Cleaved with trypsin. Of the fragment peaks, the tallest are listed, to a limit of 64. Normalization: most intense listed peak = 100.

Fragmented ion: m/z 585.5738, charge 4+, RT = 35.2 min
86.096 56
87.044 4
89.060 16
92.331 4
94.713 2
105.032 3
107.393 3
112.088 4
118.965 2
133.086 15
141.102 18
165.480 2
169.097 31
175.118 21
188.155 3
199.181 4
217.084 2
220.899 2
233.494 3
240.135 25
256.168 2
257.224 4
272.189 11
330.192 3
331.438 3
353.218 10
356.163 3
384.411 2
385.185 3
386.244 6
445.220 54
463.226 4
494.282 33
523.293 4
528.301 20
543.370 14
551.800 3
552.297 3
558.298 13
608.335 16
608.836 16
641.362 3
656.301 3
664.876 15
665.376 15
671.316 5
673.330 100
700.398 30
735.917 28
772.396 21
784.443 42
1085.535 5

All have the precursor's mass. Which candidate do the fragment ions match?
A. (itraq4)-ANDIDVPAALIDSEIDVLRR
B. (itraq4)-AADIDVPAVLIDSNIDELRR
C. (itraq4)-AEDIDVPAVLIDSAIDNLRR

Selected: A, (itraq4)-ANDIDVPAALIDSEIDVLRR. b and y ions matched to peaks: 17 for A, 1 for B and 1 for C.

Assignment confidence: very strong
Fragment ions: 86.10 imm L/I, 112.09 imm R-NH3, 141.10 PA-CO internal, 169.10 PA internal, 175.12 y1, 240.14 PAA internal, 256.17 AAL internal, 272.19 y4++, 330.19 b2, 353.22 PAAL internal, 386.24 y6++, 445.22 b3, 494.28 y8++, 523.29 y14+++, 543.37 y4, 551.80 y9++, 552.30 y9++ isotope, 558.30 b4, 608.34 y10++, 608.84 y10++ isotope, 641.36 y5-NH3, 656.30 b5-NH3, 664.88 y11++, 665.38 y11++ isotope, 673.33 b5, 700.40 y12++, 735.92 y13++, 772.40 b6, 784.44 y14++